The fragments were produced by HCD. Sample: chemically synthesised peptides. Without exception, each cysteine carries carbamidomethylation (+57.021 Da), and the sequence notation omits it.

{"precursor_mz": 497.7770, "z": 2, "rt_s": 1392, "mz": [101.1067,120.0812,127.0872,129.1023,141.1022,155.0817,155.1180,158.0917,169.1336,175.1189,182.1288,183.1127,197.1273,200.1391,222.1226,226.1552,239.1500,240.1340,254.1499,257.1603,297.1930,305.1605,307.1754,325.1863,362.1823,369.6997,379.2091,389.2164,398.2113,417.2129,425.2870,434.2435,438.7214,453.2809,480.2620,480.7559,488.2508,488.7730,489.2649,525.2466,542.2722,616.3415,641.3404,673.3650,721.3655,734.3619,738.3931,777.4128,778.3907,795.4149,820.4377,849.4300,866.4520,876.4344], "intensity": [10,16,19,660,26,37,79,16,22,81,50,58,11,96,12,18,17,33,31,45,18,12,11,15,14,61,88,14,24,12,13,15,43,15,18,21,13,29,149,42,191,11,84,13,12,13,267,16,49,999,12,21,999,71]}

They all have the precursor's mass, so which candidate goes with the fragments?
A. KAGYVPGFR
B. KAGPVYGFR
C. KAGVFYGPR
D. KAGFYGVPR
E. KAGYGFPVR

Chosen: B (KAGPVYGFR). b and y ions matched: 12 for A, 15 for B, 9 for C, 9 for D and 10 for E.

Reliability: 0.99
Fragment annotation: 795.4149 [y7], 866.4520 [y8], 738.3931 [y6], 542.2722 [y4], 489.2649 [precursor-NH3(2+)], 200.1391 [b2], 379.2091 [y3], 641.3404 [y5], 175.1189 [y1], 369.6997 [y6(2+)], 183.1127 [b2-NH3], 182.1288 [b2-H2O], 778.3907 [y7-NH3], 257.1603 [b3], 525.2466 [y4-NH3], 155.0817 [int(GP)], 240.1340 [b3-NH3], 254.1499 [int(GPV)], 488.7730 [precursor-H2O(2+)], 398.2113 [y7(2+)], 169.1336 [int(PV-CO)], 849.4300 [y8-NH3], 127.0872 [int(GP-CO)], 239.1500 [b3-H2O], 120.0812 [imm F], 158.0917 [y1-NH3], 453.2809 [b5], 325.1863 [int(AGPV)], 362.1823 [y3-NH3], 673.3650 [b7], 425.2870 [a5], 417.2129 [int(GPVY)], 721.3655 [y6-NH3], 820.4377 [b8], 305.1605 [y2-NH3], 197.1273 [int(PV)], 616.3415 [b6], 101.1067 [a1]